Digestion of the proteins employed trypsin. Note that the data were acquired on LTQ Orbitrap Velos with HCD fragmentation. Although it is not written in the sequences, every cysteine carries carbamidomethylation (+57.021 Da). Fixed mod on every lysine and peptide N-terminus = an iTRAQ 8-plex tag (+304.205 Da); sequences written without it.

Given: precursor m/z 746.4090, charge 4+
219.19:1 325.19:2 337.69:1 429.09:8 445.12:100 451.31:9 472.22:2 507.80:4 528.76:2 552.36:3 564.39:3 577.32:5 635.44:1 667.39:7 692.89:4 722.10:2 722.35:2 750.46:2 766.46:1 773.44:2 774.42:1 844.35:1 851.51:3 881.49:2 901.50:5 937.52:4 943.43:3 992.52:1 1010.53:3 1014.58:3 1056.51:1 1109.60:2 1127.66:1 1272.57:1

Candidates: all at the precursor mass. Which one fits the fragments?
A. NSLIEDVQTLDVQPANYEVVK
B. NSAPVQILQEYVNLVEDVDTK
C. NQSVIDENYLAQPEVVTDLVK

Result: B, NSAPVQILQEYVNLVEDVDTK.

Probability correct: 99%
What each peak is: 451.31 y1 | 552.36 y2 | 667.39 y3 | 766.46 y4 | 881.49 y5 | 1010.53 y6 | 1109.60 y7 | 577.32 b3 | 773.44 b5 | 901.50 b6 | 1014.58 b7 | 1127.66 b8 | 992.52 y6-H2O | 325.19 internal-PVQ